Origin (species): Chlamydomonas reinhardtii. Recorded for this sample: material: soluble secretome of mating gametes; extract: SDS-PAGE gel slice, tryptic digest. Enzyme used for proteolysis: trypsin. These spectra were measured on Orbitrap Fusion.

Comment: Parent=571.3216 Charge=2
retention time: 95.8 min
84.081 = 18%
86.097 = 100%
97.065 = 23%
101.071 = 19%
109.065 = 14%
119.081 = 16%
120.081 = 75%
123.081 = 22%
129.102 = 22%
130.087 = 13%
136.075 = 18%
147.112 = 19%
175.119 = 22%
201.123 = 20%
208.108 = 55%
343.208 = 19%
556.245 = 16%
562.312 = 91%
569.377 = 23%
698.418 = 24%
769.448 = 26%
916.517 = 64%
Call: QPFAELLPAR
P(correct): 0.99
Also possible: none
Modifications: none; Molecular formula: C53H84N14O14; Calculated mass: 1140.6291 Da; Error: -0.4 ppm; Backbone bonds with an ion: 6 of 9; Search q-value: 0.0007; Taxon: Chlamydomonas reinhardtii; Measured neutral mass: 1140.629 Da
Fragment matches:
84.081 = 18% = ?
86.097 = 100% = immonium L/I
97.065 = 23% = ?
101.071 = 19% = a1
109.065 = 14% = ?
119.081 = 16% = ?
120.081 = 75% = immonium F
123.081 = 22% = ?
129.102 = 22% = ?
130.087 = 13% = ?
136.075 = 18% = ?
147.112 = 19% = ?
175.119 = 22% = y1
201.123 = 20% = ?
208.108 = 55% = b2-H2O
343.208 = 19% = y3
556.245 = 16% = b5-NH3
562.312 = 91% = parent-H2O²⁺
569.377 = 23% = y5
698.418 = 24% = y6
769.448 = 26% = y7
916.517 = 64% = y8